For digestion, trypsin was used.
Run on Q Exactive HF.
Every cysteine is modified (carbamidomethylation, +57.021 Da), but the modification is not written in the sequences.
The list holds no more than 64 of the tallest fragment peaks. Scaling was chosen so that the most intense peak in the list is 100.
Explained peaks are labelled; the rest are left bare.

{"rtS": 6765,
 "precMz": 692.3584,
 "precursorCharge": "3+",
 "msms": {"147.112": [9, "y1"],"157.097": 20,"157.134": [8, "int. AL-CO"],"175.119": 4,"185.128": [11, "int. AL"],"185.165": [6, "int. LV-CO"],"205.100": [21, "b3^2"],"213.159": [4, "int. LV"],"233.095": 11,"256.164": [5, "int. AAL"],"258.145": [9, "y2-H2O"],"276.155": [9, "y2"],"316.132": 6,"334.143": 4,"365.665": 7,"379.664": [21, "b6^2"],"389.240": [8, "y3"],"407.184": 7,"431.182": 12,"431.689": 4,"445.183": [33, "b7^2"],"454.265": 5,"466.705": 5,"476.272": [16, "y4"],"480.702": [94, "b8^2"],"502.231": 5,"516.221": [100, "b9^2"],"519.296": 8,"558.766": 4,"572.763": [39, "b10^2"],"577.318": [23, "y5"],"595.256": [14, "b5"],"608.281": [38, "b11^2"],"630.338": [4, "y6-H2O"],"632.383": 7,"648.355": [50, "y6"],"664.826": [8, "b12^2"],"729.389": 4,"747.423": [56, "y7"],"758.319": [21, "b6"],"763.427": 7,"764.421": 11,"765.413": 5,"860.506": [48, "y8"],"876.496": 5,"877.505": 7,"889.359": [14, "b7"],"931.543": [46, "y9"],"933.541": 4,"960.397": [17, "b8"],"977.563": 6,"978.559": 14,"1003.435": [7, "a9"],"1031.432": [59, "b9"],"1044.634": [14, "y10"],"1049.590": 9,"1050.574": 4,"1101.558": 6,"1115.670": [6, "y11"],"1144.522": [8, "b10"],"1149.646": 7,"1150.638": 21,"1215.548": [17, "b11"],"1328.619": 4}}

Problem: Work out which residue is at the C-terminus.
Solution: That is lysine (K).

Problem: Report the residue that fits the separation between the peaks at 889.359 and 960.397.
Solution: Gap 71.038: alanine (A), residue mass 71.037.

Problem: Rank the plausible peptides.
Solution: DRHADYMAALALVATSIEK [0.99]

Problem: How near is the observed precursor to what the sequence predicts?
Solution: The calculated m/z comes out at 692.3579, for an error of +0.8 ppm.